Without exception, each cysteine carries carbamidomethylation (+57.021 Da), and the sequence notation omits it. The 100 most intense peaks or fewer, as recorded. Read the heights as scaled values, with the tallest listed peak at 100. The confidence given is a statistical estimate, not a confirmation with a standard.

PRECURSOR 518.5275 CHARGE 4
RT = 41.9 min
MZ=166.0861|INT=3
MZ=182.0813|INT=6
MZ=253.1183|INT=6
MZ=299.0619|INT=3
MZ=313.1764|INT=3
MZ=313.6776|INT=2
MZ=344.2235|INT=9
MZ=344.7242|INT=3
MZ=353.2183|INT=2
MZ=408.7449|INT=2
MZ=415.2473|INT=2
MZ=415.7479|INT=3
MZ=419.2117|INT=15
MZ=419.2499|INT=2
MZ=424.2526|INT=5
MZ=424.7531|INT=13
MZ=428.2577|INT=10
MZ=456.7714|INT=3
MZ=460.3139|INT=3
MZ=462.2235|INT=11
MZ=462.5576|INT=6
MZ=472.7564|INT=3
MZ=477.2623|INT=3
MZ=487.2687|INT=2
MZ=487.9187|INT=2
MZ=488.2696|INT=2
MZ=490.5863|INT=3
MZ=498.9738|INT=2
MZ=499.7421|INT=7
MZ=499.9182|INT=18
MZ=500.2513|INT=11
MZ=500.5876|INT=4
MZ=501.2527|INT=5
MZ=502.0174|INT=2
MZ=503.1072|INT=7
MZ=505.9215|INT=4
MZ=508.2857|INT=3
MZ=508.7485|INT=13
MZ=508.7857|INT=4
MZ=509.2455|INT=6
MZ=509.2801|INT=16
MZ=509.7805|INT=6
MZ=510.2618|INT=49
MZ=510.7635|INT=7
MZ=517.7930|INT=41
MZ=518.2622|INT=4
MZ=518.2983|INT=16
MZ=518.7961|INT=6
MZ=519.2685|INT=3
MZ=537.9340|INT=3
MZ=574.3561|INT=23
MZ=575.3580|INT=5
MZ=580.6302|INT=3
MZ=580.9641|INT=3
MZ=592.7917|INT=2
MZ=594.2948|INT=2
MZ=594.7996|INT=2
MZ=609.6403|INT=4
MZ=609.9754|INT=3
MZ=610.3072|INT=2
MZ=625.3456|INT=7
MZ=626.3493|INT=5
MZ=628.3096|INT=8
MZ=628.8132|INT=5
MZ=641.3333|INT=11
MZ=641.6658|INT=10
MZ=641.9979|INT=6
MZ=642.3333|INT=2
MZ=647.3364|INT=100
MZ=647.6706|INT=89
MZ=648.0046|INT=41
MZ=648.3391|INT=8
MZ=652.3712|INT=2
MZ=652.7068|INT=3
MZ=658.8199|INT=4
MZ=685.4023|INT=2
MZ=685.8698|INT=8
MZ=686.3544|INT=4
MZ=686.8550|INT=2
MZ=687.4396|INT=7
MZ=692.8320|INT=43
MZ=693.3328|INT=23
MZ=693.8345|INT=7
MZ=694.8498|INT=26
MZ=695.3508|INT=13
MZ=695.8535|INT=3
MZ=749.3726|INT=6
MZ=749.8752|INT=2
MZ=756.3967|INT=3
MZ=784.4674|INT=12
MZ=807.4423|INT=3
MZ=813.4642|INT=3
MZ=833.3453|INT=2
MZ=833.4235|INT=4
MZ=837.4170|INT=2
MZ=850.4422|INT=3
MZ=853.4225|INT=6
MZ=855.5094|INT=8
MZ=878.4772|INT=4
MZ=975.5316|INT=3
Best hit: DNNRQTRLEGAEINKSLL [fairly high, 90%]
PTMs: none; Theoretical neutral mass: 2070.0818 Da; Mass error: -0.4 ppm; Bonds covered: 8 of 17; Protein match: Kinesin-like protein (CHLRE_09g386700v5, A0A2K3DCE9); Protein positions: 377-394; Species: Chlamydomonas reinhardtii; Measured neutral mass: 2070.081 Da; Order not fixed by the main ion series: D1-G10
Assigned peaks: {"344.2235": "y6++", "344.7242": "y6++ M+1", "408.7449": "y7++", "419.2117": "b11+++", "460.3139": "y4", "462.2235": "b12+++", "462.5576": "b12+++ M+1", "499.9182": "b13+++", "500.2513": "b13+++ M+1", "500.5876": "b13+++ M+2", "537.9340": "b14+++", "574.3561": "y5", "575.3580": "y5 M+1", "580.6302": "b15+++", "580.9641": "b15+++ M+1", "592.7917": "b10++", "609.6403": "b16+++", "609.9754": "b16+++ M+1", "610.3072": "b16+++ M+2", "628.3096": "b11++", "628.8132": "b11++ M+1", "647.3364": "b17+++", "647.6706": "b17+++ M+1", "648.0046": "b17+++ M+2", "648.3391": "b17+++ M+3", "687.4396": "y6", "692.8320": "b12++", "693.3328": "b12++ M+1", "693.8345": "b12++ M+2", "749.3726": "b13++", "749.8752": "b13++ M+1"}

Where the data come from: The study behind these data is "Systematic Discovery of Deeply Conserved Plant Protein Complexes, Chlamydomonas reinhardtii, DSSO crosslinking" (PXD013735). Derived from Chlamydomonas reinhardtii. Sample details: run type: fraction series; strain: UTEX 90; material: whole-cell native extract; treatment: DSSO crosslinking (0.5 mM, 1 hour); extract: size exclusion chromatography fraction of native extract; fraction: SEC fraction 14. Protein digestion was performed with chymotrypsin. Instrument = Orbitrap Fusion Lumos; fragmentation = CID.